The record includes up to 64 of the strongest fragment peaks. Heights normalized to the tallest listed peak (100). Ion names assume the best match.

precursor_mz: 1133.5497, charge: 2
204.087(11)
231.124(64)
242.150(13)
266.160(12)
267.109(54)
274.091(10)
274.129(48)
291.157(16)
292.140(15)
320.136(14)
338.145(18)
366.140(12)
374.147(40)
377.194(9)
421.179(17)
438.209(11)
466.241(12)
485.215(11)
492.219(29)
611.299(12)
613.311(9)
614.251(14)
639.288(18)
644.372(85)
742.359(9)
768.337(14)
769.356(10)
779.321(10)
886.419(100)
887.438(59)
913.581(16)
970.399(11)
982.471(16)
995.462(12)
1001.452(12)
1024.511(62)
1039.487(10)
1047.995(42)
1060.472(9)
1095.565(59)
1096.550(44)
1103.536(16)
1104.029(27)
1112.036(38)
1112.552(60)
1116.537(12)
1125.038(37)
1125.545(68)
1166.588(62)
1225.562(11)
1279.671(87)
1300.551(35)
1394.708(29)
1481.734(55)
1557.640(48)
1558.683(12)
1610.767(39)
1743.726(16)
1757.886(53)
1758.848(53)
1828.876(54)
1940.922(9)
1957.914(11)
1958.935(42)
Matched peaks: 242.15 is y2-18; 267.11 is internal HE; 291.16 is b2-18; 292.14 is b2-17; 320.14 is internal HEA-18; 338.15 is internal HEA; 421.18 is b3-17; 438.21 is b3; 485.22 is internal HEAF; 492.22 is b4-17; 639.29 is b5-17; 644.37 is y5; 768.34 is b6-17; 995.46 is b17-17^2+; 1024.51 is y8; 1039.49 is y18-17^2+; 1048.00 is y18^2+; 1125.04 is precursor-17^2+; 1125.55 is precursor-17^2+ isotope; 1166.59 is y10; 1279.67 is y11; 1394.71 is y12; 1481.73 is y13; 1610.77 is y14; 1828.88 is y16; 1957.91 is y17
Hits:
1. (carb)-KHEAFESDLAAHQDRVEQI | 0.99
Theoretical neutral mass: 2265.0774 Da; Backbone bonds with an ion: 10 of 18; Measured neutral mass: 2265.085 Da

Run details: The sample material stems from Homo sapiens. Recorded for this sample: material: lung tissue; clinical group: lung squamous cell carcinoma tumor; method: label-free LC-MS/MS, Q Exactive, basic reversed-phase fractionation; fraction: bRPLC fraction 04. Fragment ions were generated by HCD.